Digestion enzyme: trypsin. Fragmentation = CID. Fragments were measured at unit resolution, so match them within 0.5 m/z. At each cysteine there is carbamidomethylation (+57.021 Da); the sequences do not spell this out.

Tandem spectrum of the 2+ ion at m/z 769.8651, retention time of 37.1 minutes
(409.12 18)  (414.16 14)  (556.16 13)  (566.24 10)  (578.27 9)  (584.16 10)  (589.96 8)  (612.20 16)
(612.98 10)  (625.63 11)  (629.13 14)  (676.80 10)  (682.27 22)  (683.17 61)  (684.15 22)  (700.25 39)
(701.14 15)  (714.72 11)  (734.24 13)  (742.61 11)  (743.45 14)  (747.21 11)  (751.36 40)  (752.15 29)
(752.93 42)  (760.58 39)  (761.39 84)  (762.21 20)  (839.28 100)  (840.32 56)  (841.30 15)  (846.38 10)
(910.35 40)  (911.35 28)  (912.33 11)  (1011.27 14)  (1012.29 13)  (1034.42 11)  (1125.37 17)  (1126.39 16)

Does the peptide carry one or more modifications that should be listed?
Negative.

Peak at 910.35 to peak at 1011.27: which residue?
The gap equals 100.92 and corresponds to threonine (T), which has a residue mass of 101.05.

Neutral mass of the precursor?
From (m/z − 1.00728) × 2 we get 1537.716 Da.

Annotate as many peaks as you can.
409.12: y3 | 414.16: b5 | 556.16: y4 | 612.20: b7-NH3 | 629.13: b7 | 682.27: b8-H2O | 683.17: b8-NH3 | 684.15: b8-NH3 isotope | 700.25: b8 | 701.14: b8 isotope | 734.24: y14++ | 760.58: precursor-H2O++ | 839.28: y7 | 840.32: y7 isotope | 910.35: y8 | 911.35: y8 isotope | 1011.27: y9 | 1125.37: y10

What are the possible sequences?
AAEAANTAPDAFYAR (confidence 0.99)

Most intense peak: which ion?
The peak at m/z 839.28 is the ion y7, which here means the last 7 residues (PDAFYAR), charge 1+.